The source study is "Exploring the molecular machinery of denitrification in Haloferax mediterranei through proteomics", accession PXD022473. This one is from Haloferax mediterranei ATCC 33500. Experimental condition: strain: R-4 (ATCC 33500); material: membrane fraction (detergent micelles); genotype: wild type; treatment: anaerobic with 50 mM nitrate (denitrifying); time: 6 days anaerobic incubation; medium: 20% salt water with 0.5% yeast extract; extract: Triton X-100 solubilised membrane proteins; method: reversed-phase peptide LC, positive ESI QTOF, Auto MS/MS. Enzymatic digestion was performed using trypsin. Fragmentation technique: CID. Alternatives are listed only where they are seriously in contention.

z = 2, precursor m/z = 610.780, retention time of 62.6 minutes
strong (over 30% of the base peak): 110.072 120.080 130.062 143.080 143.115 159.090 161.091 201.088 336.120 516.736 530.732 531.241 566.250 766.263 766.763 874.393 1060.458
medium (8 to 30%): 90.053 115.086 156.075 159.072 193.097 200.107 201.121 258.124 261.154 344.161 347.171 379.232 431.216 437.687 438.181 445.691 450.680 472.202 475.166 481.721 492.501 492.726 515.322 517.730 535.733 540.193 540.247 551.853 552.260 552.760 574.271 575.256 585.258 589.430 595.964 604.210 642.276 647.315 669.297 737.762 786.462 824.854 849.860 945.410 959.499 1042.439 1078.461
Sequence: AAFFHQGDWAA
Confidence: 0.99
Could also be: none
Modified residues: none
Elemental formula: C58H73N15O15
Calculated mass: 1219.5411 Da
Matched intensity: 32%
Source protein: Carbohydrate ABC transporter substrate-binding protein (HFX_2896, I3R8K6)
Species: Haloferax mediterranei
Specificity: one end was not made by the enzyme
Order not shown by the fragments: F3-H5, Q6-D8
Annotation:
mz,ion
90.05,y1
110.07,imm H
115.09,a2
120.08,imm F
143.08,b2
159.09,imm W
161.09,y2
347.17,y3
530.73,b9 2+
566.25,b10 2+
574.27,b5
575.26,y10 2+
1042.44,b9-H2O
1060.46,b9
1078.46,y9